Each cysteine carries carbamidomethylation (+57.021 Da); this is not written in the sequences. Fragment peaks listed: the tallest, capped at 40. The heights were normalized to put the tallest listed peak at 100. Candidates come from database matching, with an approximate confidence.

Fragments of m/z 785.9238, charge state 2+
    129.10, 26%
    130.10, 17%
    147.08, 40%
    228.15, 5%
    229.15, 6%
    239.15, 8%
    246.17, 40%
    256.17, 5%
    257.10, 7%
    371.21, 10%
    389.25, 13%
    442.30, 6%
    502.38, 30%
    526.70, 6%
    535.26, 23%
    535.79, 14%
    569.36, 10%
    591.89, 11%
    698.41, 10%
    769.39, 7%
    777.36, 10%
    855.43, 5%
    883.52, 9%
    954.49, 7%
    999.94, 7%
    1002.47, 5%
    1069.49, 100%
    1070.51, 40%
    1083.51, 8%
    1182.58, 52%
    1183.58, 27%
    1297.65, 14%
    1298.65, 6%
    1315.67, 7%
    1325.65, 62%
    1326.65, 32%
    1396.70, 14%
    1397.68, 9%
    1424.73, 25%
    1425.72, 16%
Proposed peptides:
* VRALEEANADLE(me)VK 90%
Precursor mass error: -2.0 ppm
Share of listed intensity explained: 87%
Bond coverage: 10 of 13
Neutral mass: 1569.833 Da
Stretches of unproven order: V1-R2, A3-E5
Ions assigned: 129.10 = y1-H2O; 147.08 = y1; 229.15 = y2-NH3; 239.15 = b2-NH3; 246.17 = y2; 256.17 = b2; 371.21 = y3-H2O; 389.25 = y3; 442.30 = b8 2+; 502.38 = y4; 535.26 = b10 2+; 569.36 = b5; 591.89 = b11 2+; 698.41 = b6; 769.39 = b7; 883.52 = b8; 954.49 = b9; 1002.47 = y9; 1069.49 = b10; 1070.51 = b10 isotope; 1182.58 = b11; 1183.58 = b11 isotope; 1297.65 = y12-H2O or a12; 1315.67 = y12; 1325.65 = b12; 1326.65 = b12 isotope; 1396.70 = a13; 1424.73 = b13; 1425.72 = b13 isotope

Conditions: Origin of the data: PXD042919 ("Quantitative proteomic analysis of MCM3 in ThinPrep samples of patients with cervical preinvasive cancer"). Source organism: Homo sapiens. Conditions of this sample: material: cervical cytology cells (ThinPrep liquid-based sample); method: Orbitrap Fusion, DDA. Protease used: trypsin. Fragment m/z values are accurate only to about 0.5.